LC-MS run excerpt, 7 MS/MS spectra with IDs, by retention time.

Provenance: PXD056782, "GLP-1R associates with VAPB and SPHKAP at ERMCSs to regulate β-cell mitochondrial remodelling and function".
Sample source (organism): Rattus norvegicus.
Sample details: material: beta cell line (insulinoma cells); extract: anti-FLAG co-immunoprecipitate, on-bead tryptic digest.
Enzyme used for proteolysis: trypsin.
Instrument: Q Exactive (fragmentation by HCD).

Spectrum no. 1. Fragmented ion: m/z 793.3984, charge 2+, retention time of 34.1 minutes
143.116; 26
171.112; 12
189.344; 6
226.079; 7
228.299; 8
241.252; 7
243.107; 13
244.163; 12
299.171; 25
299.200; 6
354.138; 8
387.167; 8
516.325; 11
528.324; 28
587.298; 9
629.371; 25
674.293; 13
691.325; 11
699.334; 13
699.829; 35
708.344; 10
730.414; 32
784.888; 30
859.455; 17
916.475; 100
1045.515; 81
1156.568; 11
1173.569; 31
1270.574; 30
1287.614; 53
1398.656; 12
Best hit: GIQNQEGETTGARPK (secure, 99%)
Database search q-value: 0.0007
Source protein: BTB/POZ domain-containing protein 8 (Btbd8, D4A0X3)
Location: 668-682
Peak identities:
143.116; 26 a2
171.112; 12 b2
189.344; 6 ?
226.079; 7 ?
228.299; 8 ?
241.252; 7 ?
243.107; 13 internal QN
244.163; 12 y2
299.171; 25 b3
299.200; 6 ?
354.138; 8 ?
387.167; 8 ?
516.325; 11 ?
528.324; 28 y5
587.298; 9 y11²⁺
629.371; 25 y6
674.293; 13 ?
691.325; 11 ?
699.334; 13 y13-H2O²⁺
699.829; 35 y13-NH3²⁺
708.344; 10 y13²⁺
730.414; 32 y7
784.888; 30 prec-NH3²⁺
859.455; 17 y8
916.475; 100 y9
1045.515; 81 y10
1156.568; 11 y11-NH3
1173.569; 31 y11
1270.574; 30 y12-NH3
1287.614; 53 y12
1398.656; 12 y13-NH3

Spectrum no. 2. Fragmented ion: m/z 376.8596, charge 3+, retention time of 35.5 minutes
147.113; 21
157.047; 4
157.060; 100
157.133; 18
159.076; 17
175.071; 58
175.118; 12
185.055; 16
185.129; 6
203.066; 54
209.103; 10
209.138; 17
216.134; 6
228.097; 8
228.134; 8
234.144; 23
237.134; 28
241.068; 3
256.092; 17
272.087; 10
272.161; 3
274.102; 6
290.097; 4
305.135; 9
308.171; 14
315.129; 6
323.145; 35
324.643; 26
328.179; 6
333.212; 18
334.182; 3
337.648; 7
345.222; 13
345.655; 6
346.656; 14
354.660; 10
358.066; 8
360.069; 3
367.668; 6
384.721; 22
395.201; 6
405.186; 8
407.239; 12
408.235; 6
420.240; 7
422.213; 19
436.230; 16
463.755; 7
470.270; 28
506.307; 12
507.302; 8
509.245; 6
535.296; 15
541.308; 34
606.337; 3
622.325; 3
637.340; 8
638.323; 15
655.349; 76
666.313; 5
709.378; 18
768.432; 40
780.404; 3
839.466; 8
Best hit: SDSALNAHVSK (secure, 99%)
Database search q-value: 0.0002
Source protein: DNA topoisomerase 2-alpha (Top2a, P41516)
Location: 1439-1449
Peak identities:
147.113; 21 y1
157.047; 4 ?
157.060; 100 ?
157.133; 18 internal AL-CO
159.076; 17 internal SA
175.071; 58 a2
175.118; 12 ?
185.055; 16 b2-H2O
185.129; 6 internal AL
203.066; 54 b2
209.103; 10 internal AH
209.138; 17 internal HV-CO
216.134; 6 y2-H2O
228.097; 8 ?
228.134; 8 internal LN
234.144; 23 y2
237.134; 28 internal HV
241.068; 3 ?
256.092; 17 internal DSA-H2O
272.087; 10 b3-H2O
272.161; 3 internal SAL
274.102; 6 internal DSA
290.097; 4 b3
305.135; 9 ?
308.171; 14 internal AHV
315.129; 6 ?
323.145; 35 internal NAH
324.643; 26 ?
328.179; 6 y6²⁺
333.212; 18 y3
334.182; 3 ?
337.648; 7 ?
345.222; 13 ?
345.655; 6 ?
346.656; 14 ?
354.660; 10 ?
358.066; 8 ?
360.069; 3 ?
367.668; 6 ?
384.721; 22 y7²⁺
395.201; 6 internal AHVS
405.186; 8 ?
407.239; 12 ?
408.235; 6 ?
420.240; 7 y8²⁺
422.213; 19 internal NAHV
436.230; 16 internal LNAH
463.755; 7 y9²⁺
470.270; 28 y4
506.307; 12 ?
507.302; 8 ?
509.245; 6 ?
535.296; 15 ?
541.308; 34 y5
606.337; 3 ?
622.325; 3 ?
637.340; 8 y6-H2O
638.323; 15 y6-NH3
655.349; 76 y6
666.313; 5 ?
709.378; 18 ?
768.432; 40 y7
780.404; 3 ?
839.466; 8 y8

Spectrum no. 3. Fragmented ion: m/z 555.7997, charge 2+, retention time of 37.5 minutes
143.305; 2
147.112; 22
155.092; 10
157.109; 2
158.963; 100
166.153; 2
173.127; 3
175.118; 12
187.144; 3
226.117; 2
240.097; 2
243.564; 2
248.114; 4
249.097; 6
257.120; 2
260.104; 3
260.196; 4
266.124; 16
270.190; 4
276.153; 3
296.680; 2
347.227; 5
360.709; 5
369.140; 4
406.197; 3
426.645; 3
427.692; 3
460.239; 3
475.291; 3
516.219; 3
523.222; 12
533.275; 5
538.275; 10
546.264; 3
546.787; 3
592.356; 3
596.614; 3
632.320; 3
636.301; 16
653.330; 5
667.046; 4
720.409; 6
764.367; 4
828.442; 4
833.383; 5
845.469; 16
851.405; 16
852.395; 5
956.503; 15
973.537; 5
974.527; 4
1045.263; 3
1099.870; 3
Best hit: HQQELQSLK (secure, 99%)
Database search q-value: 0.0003
Source protein: RB1-inducible coiled-coil protein 1 (Rb1cc1, D3ZHK4)
Location: 862-870
Peak identities:
143.305; 2 ?
147.112; 22 y1
155.092; 10 ?
157.109; 2 ?
158.963; 100 ?
166.153; 2 ?
173.127; 3 ?
175.118; 12 ?
187.144; 3 ?
226.117; 2 ?
240.097; 2 ?
243.564; 2 ?
248.114; 4 b2-H2O
249.097; 6 b2-NH3
257.120; 2 ?
260.104; 3 ?
260.196; 4 y2
266.124; 16 b2
270.190; 4 ?
276.153; 3 ?
296.680; 2 ?
347.227; 5 y3
360.709; 5 ?
369.140; 4 ?
406.197; 3 ?
426.645; 3 ?
427.692; 3 ?
460.239; 3 ?
475.291; 3 y4
516.219; 3 ?
523.222; 12 b4
533.275; 5 ?
538.275; 10 ?
546.264; 3 ?
546.787; 3 prec-H2O²⁺
592.356; 3 ?
596.614; 3 ?
632.320; 3 ?
636.301; 16 b5
653.330; 5 ?
667.046; 4 ?
720.409; 6 ?
764.367; 4 b6
828.442; 4 y7-NH3
833.383; 5 b7-H2O
845.469; 16 y7
851.405; 16 b7
852.395; 5 ?
956.503; 15 y8-NH3
973.537; 5 y8
974.527; 4 ?
1045.263; 3 ?
1099.870; 3 ?

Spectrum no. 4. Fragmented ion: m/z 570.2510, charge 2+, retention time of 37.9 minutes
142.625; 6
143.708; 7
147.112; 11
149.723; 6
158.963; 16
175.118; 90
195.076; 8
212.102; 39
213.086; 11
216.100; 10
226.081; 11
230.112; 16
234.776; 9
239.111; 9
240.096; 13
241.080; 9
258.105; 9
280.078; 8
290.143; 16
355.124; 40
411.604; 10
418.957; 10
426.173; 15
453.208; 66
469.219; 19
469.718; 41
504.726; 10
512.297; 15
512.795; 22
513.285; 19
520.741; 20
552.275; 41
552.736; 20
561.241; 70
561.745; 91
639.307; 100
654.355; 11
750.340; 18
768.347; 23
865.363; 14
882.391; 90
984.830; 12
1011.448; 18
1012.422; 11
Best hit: QENESVYDR (secure, 99%)
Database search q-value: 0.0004
Source protein: Heterogeneous nuclear ribonucleoprotein U-like 1 (Hnrnpul1, D4A962)
Location: 118-126
Peak identities:
142.625; 6 ?
143.708; 7 ?
147.112; 11 ?
149.723; 6 ?
158.963; 16 ?
175.118; 90 y1
195.076; 8 ?
212.102; 39 ?
213.086; 11 ?
216.100; 10 ?
226.081; 11 ?
230.112; 16 a2
234.776; 9 ?
239.111; 9 ?
240.096; 13 b2-H2O
241.080; 9 b2-NH3
258.105; 9 b2
280.078; 8 ?
290.143; 16 y2
355.124; 40 b3-NH3
411.604; 10 ?
418.957; 10 ?
426.173; 15 ?
453.208; 66 y3
469.219; 19 ?
469.718; 41 ?
504.726; 10 ?
512.297; 15 ?
512.795; 22 ?
513.285; 19 ?
520.741; 20 ?
552.275; 41 y4
552.736; 20 ?
561.241; 70 prec-H2O²⁺
561.745; 91 prec-H2O²⁺ isotope
639.307; 100 y5
654.355; 11 ?
750.340; 18 y6-H2O
768.347; 23 y6
865.363; 14 y7-NH3
882.391; 90 y7
984.830; 12 ?
1011.448; 18 ?
1012.422; 11 ?

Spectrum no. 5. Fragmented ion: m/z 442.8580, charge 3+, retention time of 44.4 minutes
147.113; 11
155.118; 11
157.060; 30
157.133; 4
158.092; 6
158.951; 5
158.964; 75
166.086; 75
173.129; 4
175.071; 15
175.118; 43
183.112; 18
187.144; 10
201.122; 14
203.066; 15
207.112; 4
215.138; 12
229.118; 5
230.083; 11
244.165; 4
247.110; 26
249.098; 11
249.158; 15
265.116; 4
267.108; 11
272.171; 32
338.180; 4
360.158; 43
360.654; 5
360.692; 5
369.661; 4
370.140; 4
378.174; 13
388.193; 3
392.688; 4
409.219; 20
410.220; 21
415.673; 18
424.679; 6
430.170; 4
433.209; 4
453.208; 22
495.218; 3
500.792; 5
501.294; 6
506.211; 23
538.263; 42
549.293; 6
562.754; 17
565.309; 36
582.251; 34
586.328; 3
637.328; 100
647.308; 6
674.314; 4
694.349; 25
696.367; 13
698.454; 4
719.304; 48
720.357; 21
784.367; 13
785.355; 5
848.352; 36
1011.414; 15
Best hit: SDLYEHEYDR (secure, 99%)
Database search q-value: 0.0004
Source protein: Protein SON (Son, F1MAQ7)
Location: 1545-1554
Peak identities:
147.113; 11 ?
155.118; 11 ?
157.060; 30 ?
157.133; 4 ?
158.092; 6 y1-NH3
158.951; 5 ?
158.964; 75 ?
166.086; 75 ?
173.129; 4 ?
175.071; 15 a2
175.118; 43 y1
183.112; 18 ?
187.144; 10 ?
201.122; 14 ?
203.066; 15 b2
207.112; 4 ?
215.138; 12 ?
229.118; 5 ?
230.083; 11 ?
244.165; 4 ?
247.110; 26 ?
249.098; 11 ?
249.158; 15 ?
265.116; 4 ?
267.108; 11 ?
272.171; 32 ?
338.180; 4 ?
360.158; 43 y5²⁺
360.654; 5 ?
360.692; 5 ?
369.661; 4 ?
370.140; 4 ?
378.174; 13 ?
388.193; 3 ?
392.688; 4 ?
409.219; 20 ?
410.220; 21 ?
415.673; 18 y6-H2O²⁺
424.679; 6 y6²⁺
430.170; 4 internal YEH
433.209; 4 ?
453.208; 22 y3
495.218; 3 ?
500.792; 5 ?
501.294; 6 ?
506.211; 23 y7²⁺
538.263; 42 ?
549.293; 6 ?
562.754; 17 y8²⁺
565.309; 36 ?
582.251; 34 y4
586.328; 3 ?
637.328; 100 ?
647.308; 6 ?
674.314; 4 ?
694.349; 25 ?
696.367; 13 ?
698.454; 4 ?
719.304; 48 y5
720.357; 21 ?
784.367; 13 ?
785.355; 5 ?
848.352; 36 y6
1011.414; 15 y7

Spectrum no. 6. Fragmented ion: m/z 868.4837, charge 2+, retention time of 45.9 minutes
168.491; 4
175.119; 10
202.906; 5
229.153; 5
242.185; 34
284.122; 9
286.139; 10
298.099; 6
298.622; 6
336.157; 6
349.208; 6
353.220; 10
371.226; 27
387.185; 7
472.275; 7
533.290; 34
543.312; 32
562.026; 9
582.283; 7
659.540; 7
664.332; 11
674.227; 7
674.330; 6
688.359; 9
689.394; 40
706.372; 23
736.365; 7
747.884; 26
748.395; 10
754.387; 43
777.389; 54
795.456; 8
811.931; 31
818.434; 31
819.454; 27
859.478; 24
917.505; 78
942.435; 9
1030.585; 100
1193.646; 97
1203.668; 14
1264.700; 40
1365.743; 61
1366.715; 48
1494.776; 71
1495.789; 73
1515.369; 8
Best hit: LKETAYIVERPSTTK (secure, 99%)
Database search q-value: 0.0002
Peak identities:
168.491; 4 ?
175.119; 10 ?
202.906; 5 ?
229.153; 5 ?
242.185; 34 b2
284.122; 9 ?
286.139; 10 internal PST
298.099; 6 ?
298.622; 6 ?
336.157; 6 internal TAY
349.208; 6 y3
353.220; 10 b3-H2O
371.226; 27 b3
387.185; 7 internal PSTT
472.275; 7 b4
533.290; 34 y5
543.312; 32 b5
562.026; 9 ?
582.283; 7 ?
659.540; 7 ?
664.332; 11 ?
674.227; 7 ?
674.330; 6 ?
688.359; 9 b6-H2O
689.394; 40 y6
706.372; 23 b6
736.365; 7 ?
747.884; 26 y13²⁺
748.395; 10 ?
754.387; 43 ?
777.389; 54 ?
795.456; 8 ?
811.931; 31 y14²⁺
818.434; 31 y7
819.454; 27 b7
859.478; 24 prec-H2O²⁺
917.505; 78 y8
942.435; 9 ?
1030.585; 100 y9
1193.646; 97 y10
1203.668; 14 b10
1264.700; 40 y11
1365.743; 61 y12
1366.715; 48 ?
1494.776; 71 y13
1495.789; 73 y13 isotope
1515.369; 8 ?

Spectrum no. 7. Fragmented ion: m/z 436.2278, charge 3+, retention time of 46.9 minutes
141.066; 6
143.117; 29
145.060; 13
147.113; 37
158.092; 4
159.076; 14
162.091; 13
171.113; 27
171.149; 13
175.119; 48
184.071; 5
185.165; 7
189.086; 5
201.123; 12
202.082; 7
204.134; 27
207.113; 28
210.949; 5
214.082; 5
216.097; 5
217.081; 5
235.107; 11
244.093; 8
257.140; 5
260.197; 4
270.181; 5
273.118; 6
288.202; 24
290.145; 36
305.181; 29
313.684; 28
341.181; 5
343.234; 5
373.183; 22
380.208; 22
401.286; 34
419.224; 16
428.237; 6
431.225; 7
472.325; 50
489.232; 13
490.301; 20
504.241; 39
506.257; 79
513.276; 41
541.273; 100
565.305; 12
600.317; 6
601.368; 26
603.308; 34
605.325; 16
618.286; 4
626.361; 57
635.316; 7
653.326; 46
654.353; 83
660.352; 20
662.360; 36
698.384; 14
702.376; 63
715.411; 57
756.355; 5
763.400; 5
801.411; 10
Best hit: SERPALFSNTGK (secure, 99%)
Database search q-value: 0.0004
Source protein: General transcription factor 3C polypeptide 5 (Gtf3c5, A1L1K6)
Location: 461-472
Peak identities:
141.066; 6 ?
143.117; 29 ?
145.060; 13 ?
147.113; 37 y1
158.092; 4 ?
159.076; 14 ?
162.091; 13 ?
171.113; 27 ?
171.149; 13 ?
175.119; 48 ?
184.071; 5 ?
185.165; 7 ?
189.086; 5 a2
201.123; 12 ?
202.082; 7 ?
204.134; 27 y2
207.113; 28 ?
210.949; 5 ?
214.082; 5 ?
216.097; 5 ?
217.081; 5 b2
235.107; 11 ?
244.093; 8 ?
257.140; 5 ?
260.197; 4 ?
270.181; 5 ?
273.118; 6 internal NTG
288.202; 24 ?
290.145; 36 ?
305.181; 29 y3
313.684; 28 ?
341.181; 5 ?
343.234; 5 ?
373.183; 22 b3
380.208; 22 ?
401.286; 34 ?
419.224; 16 y4
428.237; 6 ?
431.225; 7 ?
472.325; 50 ?
489.232; 13 y5-NH3
490.301; 20 ?
504.241; 39 ?
506.257; 79 y5
513.276; 41 a5
541.273; 100 b5
565.305; 12 ?
600.317; 6 ?
601.368; 26 ?
603.308; 34 ?
605.325; 16 ?
618.286; 4 ?
626.361; 57 a6
635.316; 7 y6-H2O
653.326; 46 y6
654.353; 83 b6
660.352; 20 ?
662.360; 36 ?
698.384; 14 ?
702.376; 63 ?
715.411; 57 ?
756.355; 5 ?
763.400; 5 ?
801.411; 10 ?